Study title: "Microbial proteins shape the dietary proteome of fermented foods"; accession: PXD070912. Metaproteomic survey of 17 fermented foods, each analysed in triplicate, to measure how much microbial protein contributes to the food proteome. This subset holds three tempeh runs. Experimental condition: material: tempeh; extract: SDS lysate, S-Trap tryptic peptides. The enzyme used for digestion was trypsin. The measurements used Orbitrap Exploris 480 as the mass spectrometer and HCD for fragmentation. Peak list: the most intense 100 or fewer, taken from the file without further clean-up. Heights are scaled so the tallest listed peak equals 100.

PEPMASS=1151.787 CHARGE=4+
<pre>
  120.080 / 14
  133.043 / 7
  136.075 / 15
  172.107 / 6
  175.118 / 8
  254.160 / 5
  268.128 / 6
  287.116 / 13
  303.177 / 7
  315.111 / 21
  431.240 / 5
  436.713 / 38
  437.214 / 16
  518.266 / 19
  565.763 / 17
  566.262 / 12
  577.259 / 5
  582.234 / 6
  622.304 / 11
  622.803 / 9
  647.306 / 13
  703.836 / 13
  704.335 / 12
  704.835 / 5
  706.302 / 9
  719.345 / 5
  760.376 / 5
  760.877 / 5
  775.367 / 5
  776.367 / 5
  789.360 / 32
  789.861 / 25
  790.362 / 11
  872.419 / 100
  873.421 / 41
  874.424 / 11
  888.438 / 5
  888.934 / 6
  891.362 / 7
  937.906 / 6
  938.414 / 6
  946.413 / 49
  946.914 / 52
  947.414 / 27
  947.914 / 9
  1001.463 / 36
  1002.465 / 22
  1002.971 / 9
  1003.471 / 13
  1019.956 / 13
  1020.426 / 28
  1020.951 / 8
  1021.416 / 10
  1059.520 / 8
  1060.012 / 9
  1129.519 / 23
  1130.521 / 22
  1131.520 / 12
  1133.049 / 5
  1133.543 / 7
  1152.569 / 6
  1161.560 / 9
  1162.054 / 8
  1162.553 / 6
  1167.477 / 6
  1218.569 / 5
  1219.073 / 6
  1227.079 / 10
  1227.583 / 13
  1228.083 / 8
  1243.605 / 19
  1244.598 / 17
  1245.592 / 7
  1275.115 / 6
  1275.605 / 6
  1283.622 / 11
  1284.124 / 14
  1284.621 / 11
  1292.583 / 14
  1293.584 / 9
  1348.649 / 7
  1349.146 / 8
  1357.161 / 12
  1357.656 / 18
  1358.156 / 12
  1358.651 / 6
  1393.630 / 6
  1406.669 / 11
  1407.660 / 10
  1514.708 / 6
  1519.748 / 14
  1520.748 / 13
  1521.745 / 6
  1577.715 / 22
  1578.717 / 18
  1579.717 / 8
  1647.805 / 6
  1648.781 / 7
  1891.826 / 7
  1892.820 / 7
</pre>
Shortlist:
- RPSYTNGPQEIYIQQGN[+0.9840]GIFGMIFPGC[+57.0215]PSTYQEPQESQQR [0.85]
- anything else [0.15]
Molecular formula: C201H299N55O66S2
Observed mass: 4603.119 Da
Residues whose order the peaks leave open: R1-P2, S3-N6, P8-E10, G16-I19, P25-C27, P28-S29, Q32-E33, S37-Q38
Marked peaks: y7 872.419, y16^2+ isotope 946.914, y16^2+ 946.413, y7 isotope 873.421, y7^2+ 436.713, y13^2+ 789.360, y16^2+ 2nd isotope 947.414, y13^2+ isotope 789.861, y9 1129.519, y13 1577.715, y9 isotope 1130.521, int. PGC[+57.0215] 315.111, y4 518.266, b11 1243.605, y13 isotope 1578.717, b24^2+ isotope 1357.656, b11 isotope 1244.598, b10^2+ 565.763, y7^2+ isotope 437.214, imm(Y) 136.075, y10 1292.583, b13 1519.748, b23^2+ isotope 1284.124, imm(F) 120.080, b13 isotope 1520.748, y5 647.306, y17^2+ 1019.956, b22^2+ isotope 1227.583, b12^2+ 703.836, b10^2+ isotope 566.262, b24^2+ 2nd isotope 1358.156, b24^2+ 1357.161, b12^2+ isotope 704.335, y9 2nd isotope 1131.520, b23^2+ 1283.622, b12 1406.669, b11^2+ 622.304, y13^2+ 2nd isotope 790.362, y7 2nd isotope 874.424, b23^2+ 2nd isotope 1284.621, b22^2+ 1227.079, b11^2+ isotope 622.803, b19^2+ isotope 1060.012, y16^2+ 3rd isotope 947.914, int. PSTYQE 706.302, b21^2+ 1161.560, y10 isotope 1293.584, b19^2+ 1059.520, b22^2+ 2nd isotope 1228.083, b21^2+ isotope 1162.054, b24-NH3^2+ isotope 1349.146, y1 175.118, y13 2nd isotope 1579.717, y2 303.177, y16 isotope 1892.820, y16 1891.826, b24-NH3^2+ 1348.649, b20^2+ isotope 1133.543, b11 2nd isotope 1245.592, imm(C(cam)) 133.043, b13 2nd isotope 1521.745, b21^2+ 2nd isotope 1162.553, y16-NH3^2+ isotope 938.414, b23-NH3^2+ 1275.115, y16-NH3^2+ 937.906, b24^2+ 3rd isotope 1358.651, b14 1647.805, b22-NH3^2+ isotope 1219.073, y11 1393.630, b15^2+ isotope 888.934, b12^2+ 2nd isotope 704.835, int. PSTYQ 577.259, b13^2+ 760.376, b13^2+ isotope 760.877, b6 719.345, b7 776.367, b15^2+ 888.438, b2 254.160, b22-NH3^2+ 1218.569, b20^2+ 1133.049, y6 775.367